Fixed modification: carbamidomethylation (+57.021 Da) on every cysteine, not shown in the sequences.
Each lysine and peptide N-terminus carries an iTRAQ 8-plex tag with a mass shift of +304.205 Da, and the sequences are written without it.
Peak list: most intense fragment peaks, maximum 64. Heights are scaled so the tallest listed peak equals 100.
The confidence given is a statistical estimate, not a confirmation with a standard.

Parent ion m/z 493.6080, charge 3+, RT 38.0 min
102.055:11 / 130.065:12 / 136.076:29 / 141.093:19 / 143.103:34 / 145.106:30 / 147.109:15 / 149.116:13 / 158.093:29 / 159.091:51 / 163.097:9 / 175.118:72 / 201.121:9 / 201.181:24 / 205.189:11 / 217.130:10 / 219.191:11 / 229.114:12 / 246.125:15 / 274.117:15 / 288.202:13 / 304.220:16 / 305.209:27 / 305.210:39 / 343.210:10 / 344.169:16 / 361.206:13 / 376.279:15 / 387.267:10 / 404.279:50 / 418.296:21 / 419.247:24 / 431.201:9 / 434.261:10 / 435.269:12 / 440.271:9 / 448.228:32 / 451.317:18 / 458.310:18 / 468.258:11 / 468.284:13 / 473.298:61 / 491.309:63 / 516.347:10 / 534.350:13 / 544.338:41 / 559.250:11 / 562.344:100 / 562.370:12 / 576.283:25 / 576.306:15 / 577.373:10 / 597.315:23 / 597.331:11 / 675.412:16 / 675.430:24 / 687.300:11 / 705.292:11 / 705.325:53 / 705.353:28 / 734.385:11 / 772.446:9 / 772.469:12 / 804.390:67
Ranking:
1. VSAIVEQSWR [near certain]
Formula: C59[13C]7H107N18[15N]O19; From protein: UBC core domain-containing protein (UBE2A, A0ABI7VUG8); Protein positions: 216-225; Measured neutral mass: 1477.802 Da
Explained peaks: 102.055 (Imm-E) | 158.093 (y1-NH3) | 159.091 (Imm-W) | 175.118 (y1) | 201.121 (internal VE-CO) | 229.114 (internal VE) | 274.117 (internal SW) | 305.210 (cleaved tag) | 344.169 (y2-NH3) | 376.279 (a1) | 404.279 (b1) | 431.201 (y3-NH3) | 448.228 (y3) | 473.298 (b2-H2O) | 491.309 (b2) | 534.350 (a3) | 544.338 (b3-H2O) | 559.250 (y4-NH3) | 562.344 (b3) | 576.283 (y4) | 675.430 (b4) | 705.325 (y5) | 804.390 (y6)

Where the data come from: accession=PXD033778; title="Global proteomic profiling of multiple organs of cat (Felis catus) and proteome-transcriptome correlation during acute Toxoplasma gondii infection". Sample: Felis catus. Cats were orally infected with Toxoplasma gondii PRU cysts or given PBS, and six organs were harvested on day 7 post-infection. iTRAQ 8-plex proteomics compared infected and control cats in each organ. Experimental condition: time: 7 days post-infection. For digestion, trypsin was used. Analysis was carried out on TripleTOF 5600.